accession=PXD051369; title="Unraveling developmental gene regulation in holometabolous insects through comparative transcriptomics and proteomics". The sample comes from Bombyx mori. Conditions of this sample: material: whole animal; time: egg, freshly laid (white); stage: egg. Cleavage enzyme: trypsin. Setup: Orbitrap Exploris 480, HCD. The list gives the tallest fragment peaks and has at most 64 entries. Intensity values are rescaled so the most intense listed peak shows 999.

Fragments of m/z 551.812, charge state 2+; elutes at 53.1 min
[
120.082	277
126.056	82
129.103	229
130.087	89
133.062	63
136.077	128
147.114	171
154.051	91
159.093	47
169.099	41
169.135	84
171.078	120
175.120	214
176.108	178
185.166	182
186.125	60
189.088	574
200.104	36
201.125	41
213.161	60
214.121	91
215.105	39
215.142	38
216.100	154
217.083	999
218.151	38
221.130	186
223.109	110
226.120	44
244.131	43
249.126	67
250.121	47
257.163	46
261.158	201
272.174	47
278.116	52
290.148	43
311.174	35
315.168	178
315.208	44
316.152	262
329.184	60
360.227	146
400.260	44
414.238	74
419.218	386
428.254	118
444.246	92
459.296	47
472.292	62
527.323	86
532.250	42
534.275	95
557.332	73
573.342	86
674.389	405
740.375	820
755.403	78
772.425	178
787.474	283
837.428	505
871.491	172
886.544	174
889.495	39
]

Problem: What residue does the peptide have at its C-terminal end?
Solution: That is lysine (K).

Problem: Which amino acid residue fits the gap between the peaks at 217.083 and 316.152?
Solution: The observed gap, 99.069, agrees with the residue mass of valine (V), 99.068.

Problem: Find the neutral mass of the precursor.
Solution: 1101.609 Da, from (m/z − 1.00728) × 2.

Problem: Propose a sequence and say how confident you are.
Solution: SEVITNVVNK
Match probability: 0.99

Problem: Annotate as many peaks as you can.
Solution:
- 129.103: y1-H2O
- 130.087: y1-NH3
- 147.114: y1
- 189.088: a2
- 217.083: b2
- 244.131: y2-NH3
- 261.158: y2
- 315.168: internal-TNV
- 316.152: b3
- 329.184: y6-NH3++
- 360.227: y3
- 414.238: internal-TNVV
- 428.254: internal-VITN
- 459.296: y4
- 573.342: y5
- 674.389: y6
- 787.474: y7
- 886.544: y8

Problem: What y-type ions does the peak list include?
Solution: y1, y2, y3, y4, y5, y6, y7 and y8.

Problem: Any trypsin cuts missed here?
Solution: There are none.

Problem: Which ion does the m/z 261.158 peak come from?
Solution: The ion at m/z 261.158 is y2, corresponding to the last 2 residues (NK), charge 1+.

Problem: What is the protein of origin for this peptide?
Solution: Low molecular mass lipoprotein 3 (LP3, Q00802), residues 56 to 65; number of other genes with the same peptide: 7.